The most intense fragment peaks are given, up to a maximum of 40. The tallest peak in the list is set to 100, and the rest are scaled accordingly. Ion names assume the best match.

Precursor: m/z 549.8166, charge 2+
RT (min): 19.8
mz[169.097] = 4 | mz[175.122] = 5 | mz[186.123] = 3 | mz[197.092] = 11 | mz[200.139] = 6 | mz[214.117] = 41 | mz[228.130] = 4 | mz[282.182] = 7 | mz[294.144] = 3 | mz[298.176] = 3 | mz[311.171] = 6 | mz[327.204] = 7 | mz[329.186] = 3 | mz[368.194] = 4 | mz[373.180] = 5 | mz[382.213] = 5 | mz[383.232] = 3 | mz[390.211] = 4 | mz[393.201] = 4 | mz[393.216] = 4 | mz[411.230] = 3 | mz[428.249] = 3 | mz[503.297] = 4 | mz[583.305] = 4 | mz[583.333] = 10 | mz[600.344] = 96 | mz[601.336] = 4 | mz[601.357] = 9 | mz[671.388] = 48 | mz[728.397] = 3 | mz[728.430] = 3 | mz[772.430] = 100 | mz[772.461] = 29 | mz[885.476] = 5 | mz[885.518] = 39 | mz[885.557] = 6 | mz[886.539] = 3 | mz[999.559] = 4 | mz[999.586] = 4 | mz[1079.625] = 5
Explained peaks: 772.430: y_7 | 600.344: y_5 | 671.388: y_6 | 214.117: b_2 | 885.518: y_8 | 197.092: b_2-NH3 | 327.204: b_3 | 282.182: internal APL | 373.180: y_3-NH3 | 175.122: y_1 | 169.097: internal AP | 503.297: y_4 | 999.559: y_9 | 390.211: y_3 | 411.230: b_4-NH3 | 298.176: internal PLS | 428.249: b_4 | 186.123: a_2 | 383.232: internal ITAP
Leading candidate: VNITAPLSQR [very strong, 99%]
Mods: none
Mass error: -0.6 ppm

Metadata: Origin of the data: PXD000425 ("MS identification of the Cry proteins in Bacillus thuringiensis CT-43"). Origin (species): Bacillus thuringiensis. Conditions of this sample: strain: CT-43. Protease used: trypsin.